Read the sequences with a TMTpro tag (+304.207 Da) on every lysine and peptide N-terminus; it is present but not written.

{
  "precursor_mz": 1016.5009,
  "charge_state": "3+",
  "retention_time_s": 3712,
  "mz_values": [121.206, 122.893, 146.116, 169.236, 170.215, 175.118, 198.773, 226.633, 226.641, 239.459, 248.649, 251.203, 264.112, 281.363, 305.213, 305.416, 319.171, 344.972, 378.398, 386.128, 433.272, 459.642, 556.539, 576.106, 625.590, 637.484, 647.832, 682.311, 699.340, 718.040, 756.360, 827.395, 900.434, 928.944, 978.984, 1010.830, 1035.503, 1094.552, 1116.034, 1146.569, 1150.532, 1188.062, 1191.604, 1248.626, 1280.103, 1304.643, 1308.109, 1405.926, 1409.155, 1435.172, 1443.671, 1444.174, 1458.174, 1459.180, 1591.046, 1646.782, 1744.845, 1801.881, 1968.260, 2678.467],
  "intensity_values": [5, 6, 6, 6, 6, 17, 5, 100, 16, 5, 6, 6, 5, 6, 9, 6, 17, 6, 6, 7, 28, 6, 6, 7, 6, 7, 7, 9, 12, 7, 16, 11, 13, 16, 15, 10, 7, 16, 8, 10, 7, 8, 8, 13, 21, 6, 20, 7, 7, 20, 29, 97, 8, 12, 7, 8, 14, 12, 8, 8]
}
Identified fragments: 175.118 is y1, 319.171 is y3, 699.340 is y7, 756.360 is y8, 827.395 is y9, 1094.552 is y12, 1191.604 is y13, 1248.626 is y14, 1646.782 is y18, 978.984 is y21++, 1308.109 is y29++, 433.272 is b1, 1304.643 is b11, 900.434 is b16++, 928.944 is b17++, 1146.569 is b22++, 682.311 is y7-NH3, 1150.532 is y25-NH3++, 1010.830 is p-NH3+++, 305.213 is tag ion
Sequences that fit:
1. QGPSGSSGERGPPGPM[Oxidation]GPPGLAGPPGESGR (85%)
2. none of these (15%)
Mass error: -1.4 ppm; Intensity explained: 33%; Bond coverage: 12 of 29; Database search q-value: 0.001; Precursor neutral mass: 3046.481 Da; Stretches of unproven order: G2-E9, R10-G11, P13-M16, P19-L21, P24-E27, S28-G29

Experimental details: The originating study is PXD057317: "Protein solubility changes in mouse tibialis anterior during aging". Sample: Mus musculus. Sample details: material: tibialis anterior muscle; fraction: 54. enzyme=trypsin. MS/MS on Orbitrap Exploris 480, fragmentation by HCD.